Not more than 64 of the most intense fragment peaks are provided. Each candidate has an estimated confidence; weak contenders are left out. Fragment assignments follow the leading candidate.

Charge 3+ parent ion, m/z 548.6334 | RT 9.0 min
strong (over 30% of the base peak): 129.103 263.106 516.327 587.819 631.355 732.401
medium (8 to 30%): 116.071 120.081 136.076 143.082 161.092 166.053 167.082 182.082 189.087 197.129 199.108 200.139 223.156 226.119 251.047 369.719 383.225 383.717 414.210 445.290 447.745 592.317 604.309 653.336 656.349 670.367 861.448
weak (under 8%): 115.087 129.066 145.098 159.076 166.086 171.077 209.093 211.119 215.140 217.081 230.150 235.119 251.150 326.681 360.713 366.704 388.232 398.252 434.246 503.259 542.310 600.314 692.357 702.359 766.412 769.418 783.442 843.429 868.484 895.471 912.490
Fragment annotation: 445.290 [y4]; 516.327 [y5]; 631.355 [y6]; 732.401 [y7]; 366.704 [y7 2+]; 861.448 [y8]; 670.367 [b6]; 783.442 [b7]; 912.490 [b8]; 600.314 [b11 2+]; 129.103 [y1-H2O]; 200.139 [y2-H2O]; 843.429 [y8-H2O]; 653.336 [b6-NH3]; 326.681 [b6-H2O 2+]; 383.225 [b7-H2O 2+]; 383.717 [b7-NH3 2+]; 895.471 [b8-NH3]; 447.745 [b8-H2O 2+]; 414.210 [int RAGE]
Peptide call: QKRAGELETDAARAK
Estimated confidence: good, 90%
Also possible: n/a
PTMs: none
Molecular formula: C67H118N24O24
Precursor mass error: +2.0 ppm
Explained intensity: 41%
Cleavages seen: 6 of 14
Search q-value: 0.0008
Source protein: OmpA-like domain-containing protein (NITMOv2_2507, A0A0K2GD97)
Specificity: one end was not made by the enzyme

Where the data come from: Sample origin: Nitrospira moscoviensis. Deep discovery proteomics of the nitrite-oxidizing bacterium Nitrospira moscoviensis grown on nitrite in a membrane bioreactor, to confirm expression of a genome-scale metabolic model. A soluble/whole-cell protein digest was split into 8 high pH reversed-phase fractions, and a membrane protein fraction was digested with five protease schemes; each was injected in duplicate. The proteins had been digested by chymotrypsin. The mass spectrometer was Q Exactive.